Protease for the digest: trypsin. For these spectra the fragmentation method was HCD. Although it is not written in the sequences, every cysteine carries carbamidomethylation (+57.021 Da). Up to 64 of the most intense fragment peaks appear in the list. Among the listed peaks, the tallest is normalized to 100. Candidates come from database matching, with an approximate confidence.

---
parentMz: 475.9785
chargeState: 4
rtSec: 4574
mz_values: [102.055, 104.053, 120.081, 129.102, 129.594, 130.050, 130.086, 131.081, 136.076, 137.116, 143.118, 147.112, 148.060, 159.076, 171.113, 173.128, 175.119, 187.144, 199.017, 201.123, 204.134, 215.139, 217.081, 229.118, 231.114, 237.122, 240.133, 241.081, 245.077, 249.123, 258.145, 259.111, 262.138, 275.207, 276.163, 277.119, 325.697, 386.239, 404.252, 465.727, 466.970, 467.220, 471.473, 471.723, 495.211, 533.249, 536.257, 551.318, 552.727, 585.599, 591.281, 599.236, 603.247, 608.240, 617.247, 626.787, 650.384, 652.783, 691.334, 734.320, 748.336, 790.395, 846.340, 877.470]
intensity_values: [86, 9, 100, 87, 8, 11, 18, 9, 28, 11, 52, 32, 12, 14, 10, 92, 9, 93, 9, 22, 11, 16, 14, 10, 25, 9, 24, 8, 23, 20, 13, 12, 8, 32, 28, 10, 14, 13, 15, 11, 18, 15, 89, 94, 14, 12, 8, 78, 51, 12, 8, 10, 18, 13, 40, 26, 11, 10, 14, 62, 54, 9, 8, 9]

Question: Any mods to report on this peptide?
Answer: No modification to report.

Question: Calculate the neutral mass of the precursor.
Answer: With 1.00728 as the proton mass, (m/z − 1.00728) × 4 = 1899.885 Da.

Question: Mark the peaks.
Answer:
m/z 102.055: a1
m/z 120.081: imm F
m/z 129.102: y1-H2O
m/z 129.594: y2-NH3++
m/z 130.086: y1-NH3
m/z 147.112: y1
m/z 201.123: int EV-CO
m/z 217.081: int DE-CO
m/z 229.118: int EV
m/z 240.133: int EK-H2O
m/z 245.077: int DE
m/z 249.123: a2
m/z 258.145: int EK
m/z 259.111: b2-H2O
m/z 275.207: y2
m/z 276.163: y4++
m/z 277.119: b2
m/z 325.697: y5++
m/z 386.239: y3-H2O
m/z 404.252: y3
m/z 471.473: precursor-H2O++++
m/z 471.723: precursor-NH3++++
m/z 495.211: b8-H2O++
m/z 551.318: y4
m/z 552.727: b9-H2O++
m/z 585.599: b14+++
m/z 591.281: y14+++
m/z 617.247: b10-H2O++
m/z 650.384: y5

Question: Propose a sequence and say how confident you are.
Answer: EFEKDKDDDEVFEKK
P(correct): 0.99
Not ruled out: -

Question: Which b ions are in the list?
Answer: b2 and b14.

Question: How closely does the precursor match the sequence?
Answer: From the calculated m/z, 475.9757, an error of +5.8 ppm follows.